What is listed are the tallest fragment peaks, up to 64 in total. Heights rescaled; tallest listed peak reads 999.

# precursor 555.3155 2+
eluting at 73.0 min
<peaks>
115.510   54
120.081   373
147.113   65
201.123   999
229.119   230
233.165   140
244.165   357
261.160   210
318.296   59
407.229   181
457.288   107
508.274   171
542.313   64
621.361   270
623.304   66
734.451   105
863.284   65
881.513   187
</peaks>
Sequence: DIFIITYPK (prob. 99%)
Calculated mass: 1108.6168 Da; Error: -0.4 ppm; Explained intensity: 89%; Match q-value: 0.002; Neutral mass: 1108.616 Da; Termini: one end was not made by the enzyme
Fragment matches:
120.081 immonium F
147.113 y1
201.123 a2
229.119 b2
233.165 IF-CO internal
244.165 y2
261.160 IF internal
407.229 y3
508.274 y4
621.361 y5
734.451 y6
881.513 y7

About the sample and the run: Sampled organism(s): Homo sapiens. Sample conditions: material: laser-microdissected kidney biopsy tissue (FFPE); clinical group: idiopathic nephrotic syndrome. Protein digestion was performed with trypsin. MS2 spectra: HCD, acquired on Orbitrap Exploris 480.